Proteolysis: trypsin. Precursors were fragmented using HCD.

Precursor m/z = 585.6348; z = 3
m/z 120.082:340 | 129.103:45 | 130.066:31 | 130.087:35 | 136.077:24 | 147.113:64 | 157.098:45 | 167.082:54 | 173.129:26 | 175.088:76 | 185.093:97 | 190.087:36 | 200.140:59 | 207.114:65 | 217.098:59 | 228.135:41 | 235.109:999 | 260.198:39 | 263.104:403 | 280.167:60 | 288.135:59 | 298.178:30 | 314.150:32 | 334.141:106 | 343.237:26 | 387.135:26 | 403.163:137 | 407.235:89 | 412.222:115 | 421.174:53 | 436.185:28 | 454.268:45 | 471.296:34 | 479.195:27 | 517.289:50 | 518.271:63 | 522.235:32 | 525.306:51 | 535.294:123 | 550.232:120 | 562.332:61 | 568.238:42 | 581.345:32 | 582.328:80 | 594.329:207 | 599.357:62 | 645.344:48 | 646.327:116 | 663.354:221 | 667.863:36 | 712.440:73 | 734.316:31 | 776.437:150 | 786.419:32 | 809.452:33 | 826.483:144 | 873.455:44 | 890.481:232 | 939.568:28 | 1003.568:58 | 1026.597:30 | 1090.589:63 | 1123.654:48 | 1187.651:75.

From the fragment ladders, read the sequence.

Precursor: m/z 585.6348; charge: 3+; neutral mass: 1753.883 Da.

The y ladder begins at 19.018 (water plus a proton) and is read from the C-terminus:
y1 147.113: +128.095 = K
y2 260.198: +113.085 = L/I
y3 407.235: +147.037 = M(+15.99)
y4 535.294: +128.059 = Q
y5 663.354: +128.060 = Q
y6 776.437: +113.083 = L/I
y7 890.481: +114.044 = N
y8 1003.568: +113.087 = L/I
y9 1090.589: +87.021 = S
y10 1187.651: +97.062 = P
How far from the last y ion to MH+? 567.24 = an unresolved gap

The b series goes from the N-terminus, and its starting value is a proton (1.007):
b2 263.104: +262.097 = a gap that fits D + F, or M + M (order open)
b3 334.141: +71.037 = A
b4 421.174: +87.033 = S
b5 568.238: +147.064 = F

So far the sequence reads <262.097>ASFPSLNLQQM[Oxidation]LK, with masses in place of the unread parts. Any L could be I.

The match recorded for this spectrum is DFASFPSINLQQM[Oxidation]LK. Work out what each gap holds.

DF accounts for the 262.097 gap (calc. 262.095).
The whole peptide comes to 1753.871 Da, against 1753.883 measured.

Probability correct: 0.99
Marked peaks: 235.109 a2; 263.104 b2; 120.082 imm. F; 890.481 y7; 663.354 y5; 594.329 y10 2+; 776.437 y6; 826.483 y7-CH4SO; 403.163 b4-H2O; 535.294 y4; 550.232 b5-H2O; 646.327 y5-NH3; 412.222 int. PSIN; 334.141 b3; 185.093 int. PS; 407.235 y3; 1187.651 y10; 712.440 y6-CH4SO; 147.113 y1; 1090.589 y9; 518.271 y4-NH3; 599.357 y5-CH4SO; 562.332 y10-CH4SO 2+; 280.167 int. PSI-H2O; 200.140 int. IN-CO; 1003.568 y8; 167.082 int. PS-H2O; 421.174 b4; 525.306 int. PSINL; 1123.654 y10-CH4SO; 129.103 y1-H2O; 157.098 int. PS-CO; 873.455 y7-NH3; 568.238 b5; 228.135 int. IN; 260.198 y2; 667.863 y11 2+; 130.087 y1-NH3; 471.296 y4-CH4SO; 734.316 b7-H2O; 298.178 int. PSI; 1026.597 y9-CH4SO; 939.568 y8-CH4SO; 343.237 y3-CH4SO